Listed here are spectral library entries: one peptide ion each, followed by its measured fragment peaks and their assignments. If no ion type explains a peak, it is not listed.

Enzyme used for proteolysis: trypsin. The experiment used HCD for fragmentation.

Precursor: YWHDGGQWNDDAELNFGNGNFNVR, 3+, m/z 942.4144
```
102.055;0.096 [immonium E]
110.071;0.136 [immonium H]
120.081;0.281 [immonium F]
136.076;0.224 [immonium Y]
159.092;0.437 [immonium W]
175.119;0.224 [y1]
201.087;0.094 [int. AE]
228.134;0.086 [int. LN]
230.077;0.084 [int. ND]
253.093;0.076 [int. HD]
274.188;0.078 [y2]
388.231;0.094 [y3]
487.208;0.111 [b3]
535.300;0.115 [y4]
602.235;0.068 [b4]
649.341;0.085 [y5]
679.251;0.091 [b11-NH3 2+]
687.760;0.113 [b11 2+]
706.363;0.368 [y6]
820.406;0.244 [y7]
844.338;0.303 [b7]
860.399;0.112 [y8-NH3]
877.428;1.000 [y8]
1024.497;0.462 [y9]
1030.419;0.149 [b8]
1121.505;0.153 [y10-NH3]
1138.539;0.557 [y10]
1144.454;0.074 [b9]
1234.600;0.100 [y11-NH3]
1251.624;0.204 [y11]
1259.484;0.093 [b10]
1374.516;0.088 [b11]
1380.658;0.075 [y12]
1445.556;0.117 [b12]
1574.588;0.177 [b13]
```
Confidence: 0.99